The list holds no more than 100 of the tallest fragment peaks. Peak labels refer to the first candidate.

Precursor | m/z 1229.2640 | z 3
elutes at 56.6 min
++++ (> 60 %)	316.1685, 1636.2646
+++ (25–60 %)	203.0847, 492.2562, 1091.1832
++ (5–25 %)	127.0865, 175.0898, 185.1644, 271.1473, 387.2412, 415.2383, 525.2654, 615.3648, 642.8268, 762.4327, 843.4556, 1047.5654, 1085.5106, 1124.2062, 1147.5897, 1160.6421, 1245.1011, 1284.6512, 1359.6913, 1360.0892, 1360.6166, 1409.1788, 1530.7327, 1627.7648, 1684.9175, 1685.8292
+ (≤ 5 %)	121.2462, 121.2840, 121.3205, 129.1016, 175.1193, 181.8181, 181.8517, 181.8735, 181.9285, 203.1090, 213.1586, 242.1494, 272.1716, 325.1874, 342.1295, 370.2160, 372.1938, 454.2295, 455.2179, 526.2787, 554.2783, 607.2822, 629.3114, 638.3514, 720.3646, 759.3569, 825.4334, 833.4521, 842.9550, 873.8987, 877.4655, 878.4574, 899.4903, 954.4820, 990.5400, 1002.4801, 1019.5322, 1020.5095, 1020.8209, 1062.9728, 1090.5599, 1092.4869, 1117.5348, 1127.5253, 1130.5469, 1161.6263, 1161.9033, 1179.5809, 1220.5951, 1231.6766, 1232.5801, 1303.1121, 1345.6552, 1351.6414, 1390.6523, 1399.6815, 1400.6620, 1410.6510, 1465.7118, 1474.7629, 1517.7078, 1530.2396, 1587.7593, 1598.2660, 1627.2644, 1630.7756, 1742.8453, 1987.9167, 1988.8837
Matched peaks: 175.1193 (y1+) | 272.1716 (y2+) | 492.2562 (y4+) | 607.2822 (y5+) | 720.3646 (y6+) | 833.4521 (y7+) | 1019.5322 (y8+) | 1090.5599 (y9+) | 1147.5897 (y10+) | 1284.6512 (y11+) | 642.8268 (y11++) | 1399.6815 (y12+) | 1530.7327 (y13+) | 873.8987 (y15++) | 1179.5809 (y20++) | 1245.1011 (y21++) | 1409.1788 (y24++) | 1465.7118 (y25++) | 1530.2396 (y26++) | 1587.7593 (y27++) | 1636.2646 (y28++) | 1685.8292 (y29++) | 1124.2062 (y29+++) | 1161.9033 (y30+++) | 203.0847 (b2+) | 316.1685 (b3+) | 415.2383 (b4+) | 1130.5469 (y10-NH3+) | 1400.6620 (y24-NH3++) | 1627.2644 (y28-H2O++) | 1627.7648 (y28-NH3++) | 1410.6510 (b13-NH3+) | 175.0898 (a2+) | 387.2412 (a4+) | 185.1644 (LV-CO internal) | 213.1586 (LV internal) | 342.1295 (PDE internal) | 455.2179 (PDEI internal)
Assignment: AMLVPDEIVNDMVRGWLSEMDHGAWLLDGYPR
Assignment confidence: very high, 99%
Other candidates: none found
Calculated mass: 3684.7527 Da | Error: +4.7 ppm | Explained intensity: 61% | Protein match: Adenylate kinase (adk, B2UQN1) | Protein positions: 60-91 | Protein's organism: Akkermansia muciniphila | Observed mass: 3684.770 Da | Order taken from the database: A1-M2, V9-D11, V13-L17, S18-E19, G29-Y30

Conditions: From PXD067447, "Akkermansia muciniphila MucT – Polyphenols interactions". Source organism: Akkermansia muciniphila ATCC BAA-835. The sample: strain: MucT (ATCC BAA-835); material: cells; medium: basal medium; treatment: vehicle control; time: 12 h. Protein digestion was performed with trypsin. Note that the data were acquired on Orbitrap Exploris 480 with HCD fragmentation.